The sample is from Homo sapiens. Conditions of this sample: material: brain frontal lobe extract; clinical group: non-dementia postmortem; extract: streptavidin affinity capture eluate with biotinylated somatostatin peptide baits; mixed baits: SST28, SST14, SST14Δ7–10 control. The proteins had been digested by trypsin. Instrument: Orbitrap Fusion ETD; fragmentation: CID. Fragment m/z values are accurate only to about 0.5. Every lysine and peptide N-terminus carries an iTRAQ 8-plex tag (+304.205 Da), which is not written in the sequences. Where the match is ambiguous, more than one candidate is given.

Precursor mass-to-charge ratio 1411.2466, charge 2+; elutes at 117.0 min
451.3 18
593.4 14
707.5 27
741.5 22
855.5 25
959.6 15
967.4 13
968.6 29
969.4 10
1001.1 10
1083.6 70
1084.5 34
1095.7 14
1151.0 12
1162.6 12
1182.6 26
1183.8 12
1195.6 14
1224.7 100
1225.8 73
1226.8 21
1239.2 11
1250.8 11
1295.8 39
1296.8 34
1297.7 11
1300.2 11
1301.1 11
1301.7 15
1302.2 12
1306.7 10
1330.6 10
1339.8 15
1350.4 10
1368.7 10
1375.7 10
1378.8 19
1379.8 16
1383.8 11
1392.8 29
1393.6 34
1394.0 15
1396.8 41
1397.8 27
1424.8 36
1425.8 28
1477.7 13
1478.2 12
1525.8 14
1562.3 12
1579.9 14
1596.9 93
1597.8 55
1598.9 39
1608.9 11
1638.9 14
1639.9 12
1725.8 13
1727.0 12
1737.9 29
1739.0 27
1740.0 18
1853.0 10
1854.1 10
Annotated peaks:
451.3,y1 +K
593.4,y3 +AA
707.5,y4 +N
1095.7,y7 +QFI
1224.7,y8 +E
1339.8,y9 +N[Deamidated]
1396.8,y10 +G
1525.8,y11 +E
1638.9,y12 +L
1737.9,y13 +V
1853.0,y14 +D
741.5,b4
855.5,b5 +N
968.6,b6 +I
1083.6,b7 +D
1182.6,b8 +V
1295.8,b9 +L
1424.8,b10 +E
1596.9,b12 +GN[Deamidated]
1725.8,b13 +E
1001.1,b15(2+) +QF
1579.9,b12-17
969.4,b6 M+1
1084.5,b7 M+1
1183.8,b8 M+1
1225.8,y8 M+1
1296.8,b9 M+1
1397.8,y10 M+1
1425.8,b10 M+1
1597.8,b12 M+1
1639.9,y12 M+1
1727.0,b13 M+1
1739.0,y13 M+1
1854.1,y14 M+1
Sequences that fit:
#1 LGEHNIDVLEGN[Deamidated]EQFINAAK isolated at M+1: probable
PTMs: deamidation on N12
Chemical formula: C110[13C]14H198N32[15N]2O40
Theoretical neutral mass: 2819.4915 Da
Bonds covered: 14 of 19
Organism: Sus scrofa
Measured neutral mass: 2820.479 Da (M+1 peak)